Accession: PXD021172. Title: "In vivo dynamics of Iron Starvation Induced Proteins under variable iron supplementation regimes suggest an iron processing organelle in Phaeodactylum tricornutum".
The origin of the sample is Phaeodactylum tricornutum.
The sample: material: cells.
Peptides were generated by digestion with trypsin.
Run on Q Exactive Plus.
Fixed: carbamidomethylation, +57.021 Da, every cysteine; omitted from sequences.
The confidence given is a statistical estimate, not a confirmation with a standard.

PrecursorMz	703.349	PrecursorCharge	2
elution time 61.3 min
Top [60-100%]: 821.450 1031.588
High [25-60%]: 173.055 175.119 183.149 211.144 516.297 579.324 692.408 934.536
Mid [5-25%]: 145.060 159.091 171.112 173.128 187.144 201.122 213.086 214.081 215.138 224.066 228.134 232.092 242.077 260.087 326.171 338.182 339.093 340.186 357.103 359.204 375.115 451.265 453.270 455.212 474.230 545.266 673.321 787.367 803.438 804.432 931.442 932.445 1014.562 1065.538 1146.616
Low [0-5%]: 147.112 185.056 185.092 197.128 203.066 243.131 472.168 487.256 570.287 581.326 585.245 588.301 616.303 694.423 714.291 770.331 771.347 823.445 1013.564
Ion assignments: {"y1 +R": 175.119, "y2 +Y": 338.182, "y3 +L": 451.265, "y4 +Q": 579.324, "y5 +L": 692.408, "y6 +E": 821.450, "y7 +L": 934.536, "y8 +P": 1031.588, "y8 2+": 516.297, "y9 +D": 1146.616, "b2 +DG": 173.055, "b3 +S": 260.087, "b4 +D": 375.115, "b5 +P": 472.168, "b6 +L": 585.245, "b7 +E": 714.291, "y6-H2O": 803.438, "y8-NH3": 1014.562, "b3-H2O": 242.077, "b4-H2O": 357.103, "a2": 145.060, "a3": 232.092, "int. PL-CO": 183.149, "int. SD-H2O": 185.056, "int. DP-CO": 185.092, "int. SD": 203.066, "int. PL": 211.144, "int. DP": 213.086, "int. DPL": 326.171, "int. PLE": 340.186, "int. PLEL": 453.270, "int. DPLE": 455.212, "int. PLELQ": 581.326}
What it could be:
#1 DGSDPLELQLYR, probability 99%
Chemical formula: C61H96N16O22; Cleavages seen: 10 of 11; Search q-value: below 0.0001; Source protein: PDZ domain-containing protein (PTTT1_LOCUS10363, A0A8J9X493); Protein positions: 123-134; Taxon: Phaeodactylum tricornutum; Measured neutral mass: 1404.683 Da